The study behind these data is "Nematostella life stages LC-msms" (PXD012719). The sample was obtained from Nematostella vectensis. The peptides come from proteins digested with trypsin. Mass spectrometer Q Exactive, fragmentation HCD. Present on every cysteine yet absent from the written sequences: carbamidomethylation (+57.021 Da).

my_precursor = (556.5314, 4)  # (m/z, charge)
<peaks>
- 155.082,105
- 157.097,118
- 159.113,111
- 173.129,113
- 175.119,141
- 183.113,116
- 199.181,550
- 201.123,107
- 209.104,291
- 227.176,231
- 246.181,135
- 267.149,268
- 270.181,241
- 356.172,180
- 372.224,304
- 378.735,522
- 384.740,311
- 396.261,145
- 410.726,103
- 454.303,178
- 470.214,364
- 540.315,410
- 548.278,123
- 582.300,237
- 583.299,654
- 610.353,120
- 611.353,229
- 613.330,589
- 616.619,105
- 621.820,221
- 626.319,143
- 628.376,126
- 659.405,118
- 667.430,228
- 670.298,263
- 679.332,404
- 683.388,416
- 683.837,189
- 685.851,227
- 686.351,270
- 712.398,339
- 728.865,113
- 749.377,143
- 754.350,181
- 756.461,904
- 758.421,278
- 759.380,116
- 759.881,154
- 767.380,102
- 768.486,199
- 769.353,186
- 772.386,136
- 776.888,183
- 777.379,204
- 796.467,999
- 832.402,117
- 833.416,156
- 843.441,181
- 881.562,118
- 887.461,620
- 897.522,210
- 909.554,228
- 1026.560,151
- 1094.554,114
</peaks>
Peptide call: AHFNLPSVDSEETEGRPPIK
Confidence: 0.99
Modified residues: none
Theoretical neutral mass: 2222.0968 Da
Intensity explained: 28%
Protein match: MHD domain-containing protein (NEMVEDRAFT_v1g162648, A7RTW3)
Taxon: Nematostella vectensis
Measured neutral mass: 2222.096 Da
Peak annotations:
209.104 → b2+
356.172 → b3+
454.303 → y4+
470.214 → b4+
583.299 → b5+
621.820 → y11++
667.430 → y6+
679.332 → y12++
728.865 → y13++
749.377 → b7-H2O+
767.380 → b7+
772.386 → y14++
796.467 → y7+
897.522 → y8+
1026.560 → y9+
Probably co-isolated: LLRDQGIIPGIKVDK, charge 3, m/z 555.67; its peaks: b2+ 227.176, y6+ 659.405, b6+ 683.388, y7+ 756.461, b8+ 909.554